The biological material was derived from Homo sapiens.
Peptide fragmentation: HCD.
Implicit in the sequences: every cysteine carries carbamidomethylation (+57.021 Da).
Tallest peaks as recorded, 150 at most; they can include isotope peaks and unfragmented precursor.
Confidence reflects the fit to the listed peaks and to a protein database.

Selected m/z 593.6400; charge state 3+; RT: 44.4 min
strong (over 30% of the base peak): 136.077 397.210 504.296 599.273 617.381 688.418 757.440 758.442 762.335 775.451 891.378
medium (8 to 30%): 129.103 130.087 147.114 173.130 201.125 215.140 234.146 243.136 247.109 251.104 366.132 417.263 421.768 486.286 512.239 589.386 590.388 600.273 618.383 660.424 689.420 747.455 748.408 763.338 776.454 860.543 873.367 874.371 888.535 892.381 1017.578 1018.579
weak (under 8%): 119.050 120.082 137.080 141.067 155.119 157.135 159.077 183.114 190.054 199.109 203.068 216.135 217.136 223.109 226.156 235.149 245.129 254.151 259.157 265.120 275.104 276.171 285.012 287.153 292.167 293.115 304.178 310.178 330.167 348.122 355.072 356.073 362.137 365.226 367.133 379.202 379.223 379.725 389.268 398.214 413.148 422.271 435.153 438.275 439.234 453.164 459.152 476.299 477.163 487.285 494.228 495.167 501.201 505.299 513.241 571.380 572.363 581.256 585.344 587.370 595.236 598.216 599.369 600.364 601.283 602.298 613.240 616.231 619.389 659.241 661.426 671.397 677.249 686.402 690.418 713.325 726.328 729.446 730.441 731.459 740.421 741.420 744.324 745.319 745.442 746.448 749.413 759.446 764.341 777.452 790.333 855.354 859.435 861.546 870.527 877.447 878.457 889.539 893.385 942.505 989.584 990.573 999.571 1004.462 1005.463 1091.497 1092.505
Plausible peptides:
  RFISLASLEYSDYSK 0.99
Precursor error: +5.3 ppm
Share of listed intensity explained: 83%
Cleavages seen: 13 of 14
Protein match: Translation initiation factor eIF2B subunit alpha (EIF2B1, Q14232)
Location: 74-88
Taxon: Homo sapiens
Neutral mass: 1777.898 Da
Stretches of unproven order: R1-F2
Peak labels: 147.11 y1+, 234.15 y2+, 397.21 y3+, 199.11 y3++, 512.24 y4+, 599.27 y5+, 762.34 y6+, 891.38 y7+, 1004.46 y8+, 1091.50 y9+, 304.18 b2+, 417.26 b3+, 504.30 b4+, 617.38 b5+, 688.42 b6+, 775.45 b7+, 888.54 b8+, 1017.58 b9+, 129.10 y1-H2O+, 130.09 y1-NH3+, 216.14 y2-H2O+, 379.20 y3-H2O+, 494.23 y4-H2O+, 581.26 y5-H2O+, 744.32 y6-H2O+, 873.37 y7-H2O+, 287.15 b2-NH3+, 486.29 b4-H2O+, 599.37 b5-H2O+, 671.40 b6-NH3+, 757.44 b7-H2O+, 379.22 b7-H2O++, 870.53 b8-H2O+, 999.57 b9-H2O+, 389.27 a3+, 476.30 a4+, 589.39 a5+, 660.42 a6+, 747.46 a7+, 860.54 a8+, 989.58 a9+, 141.07 int. AS-H2O, 159.08 int. AS, 173.13 int. IS-CO, 183.11 int. IS-H2O, 201.13 int. IS, 203.07 int. SD, 215.14 int. LE-CO, 223.11 int. YS-CO, 243.14 int. LE, 251.10 int. YS, 265.12 int. EY-CO, 275.10 int. EY-H2O, 293.12 int. EY, 330.17 int. SLE, 348.12 int. YSD-H2O, 366.13 int. YSD, 453.16 int. SDYS, 120.08 imm(F), 136.08 imm(Y), 137.08 imm(Y) 13C, 235.15 y2+ 13C, 367.13 int. YSD 13C, 379.73 b7-H2O++ 13C, 398.21 y3+ 13C, 487.29 b4-H2O+ 13C, 505.30 b4+ 13C, 513.24 y4+ 13C, 590.39 a5+ 13C, 600.27 y5+ 13C, 618.38 b5+ 13C, 619.39 b5+ 13C2, 661.43 a6+ 13C, 689.42 b6+ 13C, 690.42 b6+ 13C2, 758.44 b7-H2O+ 13C, 759.45 b7-H2O+ 13C2, 763.34 y6+ 13C, 764.34 y6+ 13C2, 776.45 b7+ 13C, 777.45 b7+ 13C2, 861.55 a8+ 13C, 874.37 y7-H2O+ 13C, 889.54 b8+ 13C, 892.38 y7+ 13C, 893.39 y7+ 13C2, 1005.46 y8+ 13C, 1018.58 b9+ 13C, 1092.51 y9+ 13C